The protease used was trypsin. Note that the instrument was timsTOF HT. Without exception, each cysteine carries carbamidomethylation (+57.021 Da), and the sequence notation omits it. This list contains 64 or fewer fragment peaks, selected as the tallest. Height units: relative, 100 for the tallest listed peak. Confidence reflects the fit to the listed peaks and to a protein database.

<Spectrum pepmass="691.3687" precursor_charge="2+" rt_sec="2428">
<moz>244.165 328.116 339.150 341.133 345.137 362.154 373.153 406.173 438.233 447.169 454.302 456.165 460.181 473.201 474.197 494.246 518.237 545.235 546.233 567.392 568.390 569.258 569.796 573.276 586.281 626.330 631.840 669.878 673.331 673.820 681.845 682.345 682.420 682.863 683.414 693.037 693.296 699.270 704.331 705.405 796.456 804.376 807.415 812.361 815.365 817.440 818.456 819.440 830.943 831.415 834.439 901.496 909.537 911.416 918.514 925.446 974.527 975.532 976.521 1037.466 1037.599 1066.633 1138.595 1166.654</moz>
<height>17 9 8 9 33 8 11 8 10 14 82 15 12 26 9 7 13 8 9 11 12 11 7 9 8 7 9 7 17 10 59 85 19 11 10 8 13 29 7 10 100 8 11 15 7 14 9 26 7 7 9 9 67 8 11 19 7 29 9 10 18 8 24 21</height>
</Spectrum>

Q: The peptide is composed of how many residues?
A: A total of 12 residues.

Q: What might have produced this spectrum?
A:
  TNEQINDIPLPK, firm, 99%

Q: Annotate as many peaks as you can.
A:
| m/z | ion |
|---|---|
| 796.46 | y7 |
| 454.30 | y4 |
| 909.54 | y8 |
| 345.14 | b3 |
| 473.20 | b4 |
| 1138.60 | b10 |
| 1166.65 | y10 |
| 682.42 | y6 |
| 1037.60 | y9 |
| 244.17 | y2 |
| 456.17 | b4-NH3 |
| 682.86 | parent-NH3++ |
| 569.26 | b5-NH3 |
| 567.39 | y5 |
| 631.84 | y11-H2O++ |
| 328.12 | b3-NH3 |
| 911.42 | b8-NH3 |
| 586.28 | b5 |
| 815.37 | b7 |

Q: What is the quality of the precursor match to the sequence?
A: By calculation the m/z is 691.3697, which means an error of -1.5 ppm.

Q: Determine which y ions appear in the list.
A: y2, y4, y5, y6, y7, y8, y9 and y10.

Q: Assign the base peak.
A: m/z 796.456 is labelled y7, which refers to the last 7 residues (NDIPLPK), charge 1+.

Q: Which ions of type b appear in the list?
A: b3, b4, b5, b7 and b10.